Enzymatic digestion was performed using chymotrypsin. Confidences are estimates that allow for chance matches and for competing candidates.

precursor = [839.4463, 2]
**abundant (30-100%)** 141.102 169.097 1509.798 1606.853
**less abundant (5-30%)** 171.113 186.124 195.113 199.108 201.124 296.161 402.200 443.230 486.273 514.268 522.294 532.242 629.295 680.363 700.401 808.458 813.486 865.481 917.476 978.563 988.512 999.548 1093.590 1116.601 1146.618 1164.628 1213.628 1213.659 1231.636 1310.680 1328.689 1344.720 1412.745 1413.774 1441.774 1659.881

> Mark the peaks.
y4 (522.294), y6 +SA (680.363), y7 +K (808.458), y8 +G (865.481), y9 +L (978.563), y10 +D (1093.590), y11 +A (1164.628), y13 +TF (1412.745), y14 +P (1509.798), y15 +P (1606.853), b2 +AP (169.097), b5 +PTF (514.268), y11-H2O (1146.618), a2 (141.102), a5 (486.273), internal-LG (171.113), internal-GK (186.124), internal-PP (195.113), internal-PT (199.108), internal-PPT (296.161), internal-SAKD (402.200), internal-PPTF (443.230), internal-PTFAD (532.242), internal-PPTFAD (629.295)

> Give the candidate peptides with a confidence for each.
1. APPTFADLGKSAKDLF - almost certain, 99%

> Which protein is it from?
Probable voltage-dependent anion-selective channel (vdac-1, Q21752), residues 2 to 17.

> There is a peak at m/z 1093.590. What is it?
The ion observed at m/z 1093.590 is y10. It represents the last 10 residues (DLGKSAKDLF), charge 1+.

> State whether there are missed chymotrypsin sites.
Cleavage was missed after F5, L8 and L15, for a total of 3.

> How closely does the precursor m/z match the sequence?
Error in ppm: +0.4 (calculated m/z 839.4460).